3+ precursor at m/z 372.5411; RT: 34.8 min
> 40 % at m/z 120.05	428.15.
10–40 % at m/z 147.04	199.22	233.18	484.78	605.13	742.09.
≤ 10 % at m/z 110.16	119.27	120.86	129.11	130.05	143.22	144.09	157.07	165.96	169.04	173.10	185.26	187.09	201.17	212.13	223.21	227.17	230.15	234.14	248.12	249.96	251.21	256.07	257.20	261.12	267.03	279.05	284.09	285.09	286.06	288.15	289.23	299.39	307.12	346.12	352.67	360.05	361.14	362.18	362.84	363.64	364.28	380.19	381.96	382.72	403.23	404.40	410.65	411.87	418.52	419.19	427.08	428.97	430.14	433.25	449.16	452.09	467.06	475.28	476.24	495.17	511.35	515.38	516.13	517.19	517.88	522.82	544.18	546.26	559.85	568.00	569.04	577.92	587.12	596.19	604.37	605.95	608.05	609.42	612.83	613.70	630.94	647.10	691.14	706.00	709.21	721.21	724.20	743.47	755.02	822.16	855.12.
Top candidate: FLIHEDLTK - confident, 99%
Bond coverage: 7 of 8 | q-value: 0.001
Assignments: 120.05 is Imm-F, 147.04 is y1, 233.18 is a2, 248.12 is y2, 261.12 is b2, 361.14 is y3, 362.18 is y3 iso1, 428.15 is y7(2+), 476.24 is y4, 484.78 is y8(2+), 605.13 is y5, 605.95 is y5 iso1

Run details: Proteins were proteolysed with trypsin. Spectra from Orbitrap Fusion Lumos, fragmentation method HCD. MS2 resolution: low (0.5 m/z tolerance).